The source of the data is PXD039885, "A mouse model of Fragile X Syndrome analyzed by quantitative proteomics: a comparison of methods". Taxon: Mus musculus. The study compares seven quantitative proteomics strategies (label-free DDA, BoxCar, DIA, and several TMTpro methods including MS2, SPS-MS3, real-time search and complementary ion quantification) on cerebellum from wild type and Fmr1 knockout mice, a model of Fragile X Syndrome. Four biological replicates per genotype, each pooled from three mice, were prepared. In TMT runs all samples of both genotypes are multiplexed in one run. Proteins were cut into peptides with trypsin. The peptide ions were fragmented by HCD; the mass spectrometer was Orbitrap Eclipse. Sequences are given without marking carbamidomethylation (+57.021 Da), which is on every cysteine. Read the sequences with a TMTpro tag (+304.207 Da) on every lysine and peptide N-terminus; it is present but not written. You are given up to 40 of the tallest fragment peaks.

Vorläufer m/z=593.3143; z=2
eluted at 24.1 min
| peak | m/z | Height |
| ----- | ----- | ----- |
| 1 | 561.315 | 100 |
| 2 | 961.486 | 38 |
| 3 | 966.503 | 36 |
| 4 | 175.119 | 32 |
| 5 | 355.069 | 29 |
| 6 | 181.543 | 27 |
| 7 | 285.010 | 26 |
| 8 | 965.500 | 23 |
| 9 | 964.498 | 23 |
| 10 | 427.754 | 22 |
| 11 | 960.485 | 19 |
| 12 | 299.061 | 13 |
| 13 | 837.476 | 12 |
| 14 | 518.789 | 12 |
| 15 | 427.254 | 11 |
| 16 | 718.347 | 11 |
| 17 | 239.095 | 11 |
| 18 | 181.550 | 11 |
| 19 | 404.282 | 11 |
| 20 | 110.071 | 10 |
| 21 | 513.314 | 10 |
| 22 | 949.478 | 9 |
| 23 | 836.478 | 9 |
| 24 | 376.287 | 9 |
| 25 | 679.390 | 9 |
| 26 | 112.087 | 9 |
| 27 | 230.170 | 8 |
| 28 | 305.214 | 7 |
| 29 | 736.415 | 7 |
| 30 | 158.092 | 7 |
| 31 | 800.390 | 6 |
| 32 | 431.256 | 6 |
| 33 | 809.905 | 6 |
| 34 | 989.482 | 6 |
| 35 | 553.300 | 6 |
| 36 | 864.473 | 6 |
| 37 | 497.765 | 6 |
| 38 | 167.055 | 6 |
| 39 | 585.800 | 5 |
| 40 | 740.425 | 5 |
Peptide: VSTSGQM[+15.9949]R (0.90)
Chemical formula: C41[13C]7H85N13[15N]2O17S
Calculated mass: 1184.6144 Da
Intensity explained: 35%
Protein's organism: Mus musculus
Neutral mass: 1184.614 Da
Peak identities: y1 +R 175.119, b1 +V 404.282, b4 +STS 679.390, b5 +G 736.415, b6 +Q 864.473, y1-NH3 158.092, y7-CH4SO 718.347, a1 376.287, a6 836.478, parent-CH4SO 2+ 561.315, R-NH3 immonium 112.087, intact tag 305.214